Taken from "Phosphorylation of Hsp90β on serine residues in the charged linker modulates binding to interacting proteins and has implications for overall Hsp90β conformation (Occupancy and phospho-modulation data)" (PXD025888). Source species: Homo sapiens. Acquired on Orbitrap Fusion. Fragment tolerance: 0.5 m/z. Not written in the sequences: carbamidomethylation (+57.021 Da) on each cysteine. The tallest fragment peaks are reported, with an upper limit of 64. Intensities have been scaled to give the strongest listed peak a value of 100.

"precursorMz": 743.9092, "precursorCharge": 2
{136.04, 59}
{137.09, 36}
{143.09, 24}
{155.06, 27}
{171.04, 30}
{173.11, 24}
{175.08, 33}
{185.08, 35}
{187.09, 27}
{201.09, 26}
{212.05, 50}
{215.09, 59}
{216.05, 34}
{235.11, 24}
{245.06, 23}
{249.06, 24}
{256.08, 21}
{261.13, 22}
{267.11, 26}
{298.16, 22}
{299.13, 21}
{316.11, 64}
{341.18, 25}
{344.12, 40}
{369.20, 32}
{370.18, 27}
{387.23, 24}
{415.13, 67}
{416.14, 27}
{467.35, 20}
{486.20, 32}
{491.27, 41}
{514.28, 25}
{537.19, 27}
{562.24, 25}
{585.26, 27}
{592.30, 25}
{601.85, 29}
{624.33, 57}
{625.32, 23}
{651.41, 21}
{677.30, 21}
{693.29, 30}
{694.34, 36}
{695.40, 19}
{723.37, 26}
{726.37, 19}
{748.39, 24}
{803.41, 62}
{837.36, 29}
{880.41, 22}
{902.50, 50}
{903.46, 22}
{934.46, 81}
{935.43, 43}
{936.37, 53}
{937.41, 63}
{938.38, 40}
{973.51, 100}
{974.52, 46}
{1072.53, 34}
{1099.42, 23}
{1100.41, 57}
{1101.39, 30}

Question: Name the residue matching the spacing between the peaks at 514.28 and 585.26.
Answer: The residue mass of alanine (A) is 71.04, which matches the gap of 70.98.

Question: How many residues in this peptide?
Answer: Number of residues: 14.

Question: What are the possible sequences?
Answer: VDEAVAVLQAHQAK[+8.0142]
Match confidence: high
Other possibilities: -

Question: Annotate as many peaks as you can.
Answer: 155.06 = y1 | 491.27 = y4 | 562.24 = y5 | 803.41 = y7 | 902.50 = y8 | 973.51 = y9 | 1072.53 = y10 | 694.34 = y13^2 | 215.09 = b2 | 344.12 = b3 | 415.13 = b4 | 514.28 = b5 | 585.26 = b6 | 187.09 = a2 | 316.11 = a3 | 387.23 = a4 | 486.20 = a5 | 903.46 = y8+i | 974.52 = y9+i